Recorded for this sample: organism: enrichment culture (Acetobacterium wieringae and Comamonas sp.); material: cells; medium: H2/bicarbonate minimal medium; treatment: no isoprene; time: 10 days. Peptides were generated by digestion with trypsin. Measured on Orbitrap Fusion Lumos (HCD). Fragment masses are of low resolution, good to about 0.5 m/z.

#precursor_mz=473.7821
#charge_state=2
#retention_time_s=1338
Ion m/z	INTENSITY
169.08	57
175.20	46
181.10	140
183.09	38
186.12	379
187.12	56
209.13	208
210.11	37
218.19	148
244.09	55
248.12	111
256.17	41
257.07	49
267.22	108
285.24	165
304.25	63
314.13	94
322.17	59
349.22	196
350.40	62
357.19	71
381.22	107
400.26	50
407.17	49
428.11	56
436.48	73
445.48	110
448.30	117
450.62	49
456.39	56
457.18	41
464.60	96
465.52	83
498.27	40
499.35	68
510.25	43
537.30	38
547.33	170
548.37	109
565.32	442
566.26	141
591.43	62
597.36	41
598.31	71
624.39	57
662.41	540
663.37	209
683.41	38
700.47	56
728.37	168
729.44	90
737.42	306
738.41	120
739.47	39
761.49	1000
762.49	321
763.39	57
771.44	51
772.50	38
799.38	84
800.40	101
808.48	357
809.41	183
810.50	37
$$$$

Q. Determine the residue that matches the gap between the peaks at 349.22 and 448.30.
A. Subtraction gives 99.08, which matches the residue mass of valine (V) (99.07).

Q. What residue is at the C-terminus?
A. The residue is lysine (K).

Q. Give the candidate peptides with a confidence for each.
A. GKVDVVTTK
Conf.: 99%

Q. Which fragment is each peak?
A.
169.08 b2-NH3
186.12 b2
248.12 y2
267.22 b3-H2O
285.24 b3
349.22 y3
350.40 y3 isotope
381.22 y7++
400.26 b4
445.48 y8++
448.30 y4
464.60 precursor-H2O++
499.35 b5
547.33 y5
598.31 b6
662.41 y6
663.37 y6 isotope
761.49 y7
762.49 y7 isotope
800.40 b8

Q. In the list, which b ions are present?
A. b2, b3, b4, b5, b6 and b8.

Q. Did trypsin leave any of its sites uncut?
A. The peptide has 1, after K2.

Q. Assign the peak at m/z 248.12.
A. The peak at m/z 248.12 comes from y2, that is, the last 2 residues (TK), charge 1+.